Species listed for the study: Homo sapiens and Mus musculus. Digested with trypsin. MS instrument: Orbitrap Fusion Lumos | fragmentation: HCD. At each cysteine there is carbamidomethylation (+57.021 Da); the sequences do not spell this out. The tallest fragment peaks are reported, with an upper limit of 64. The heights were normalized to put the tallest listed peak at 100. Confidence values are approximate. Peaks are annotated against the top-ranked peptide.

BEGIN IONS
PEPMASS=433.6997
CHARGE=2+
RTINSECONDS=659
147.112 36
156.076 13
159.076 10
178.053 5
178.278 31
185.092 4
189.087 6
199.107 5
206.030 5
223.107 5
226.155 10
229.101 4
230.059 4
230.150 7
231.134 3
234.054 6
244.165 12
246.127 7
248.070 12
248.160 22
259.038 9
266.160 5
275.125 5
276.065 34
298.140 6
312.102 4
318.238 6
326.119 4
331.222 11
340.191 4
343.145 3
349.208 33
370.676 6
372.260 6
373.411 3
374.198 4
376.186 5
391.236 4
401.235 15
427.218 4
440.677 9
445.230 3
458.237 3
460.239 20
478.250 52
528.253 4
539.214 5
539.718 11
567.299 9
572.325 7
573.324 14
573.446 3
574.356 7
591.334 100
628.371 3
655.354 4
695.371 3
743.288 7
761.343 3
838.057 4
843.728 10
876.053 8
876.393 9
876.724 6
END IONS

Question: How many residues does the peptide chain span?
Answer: Residues: 7.

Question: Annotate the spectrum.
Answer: 147.112 y1 +K, 248.160 y2 +T, 349.208 y3 +T, 478.250 y4 +E, 591.334 y5 +L, 376.186 y6 2+ +C, 276.065 b2 +DC, 230.150 y2-H2O, 231.134 y2-NH3, 460.239 y4-H2O, 573.324 y5-H2O, 248.070 a2, 445.230 internal LETT

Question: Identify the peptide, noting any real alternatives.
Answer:
1) DCLETTK (near certain, 99%)

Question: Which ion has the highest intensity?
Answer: You are looking at y5 at m/z 591.334, which corresponds to the last 5 residues (LETTK), charge 1+.

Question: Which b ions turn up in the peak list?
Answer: b2.

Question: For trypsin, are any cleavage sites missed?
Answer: It has none.

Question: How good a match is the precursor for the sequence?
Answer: The m/z calculates to 433.6998, so the error is -0.3 ppm.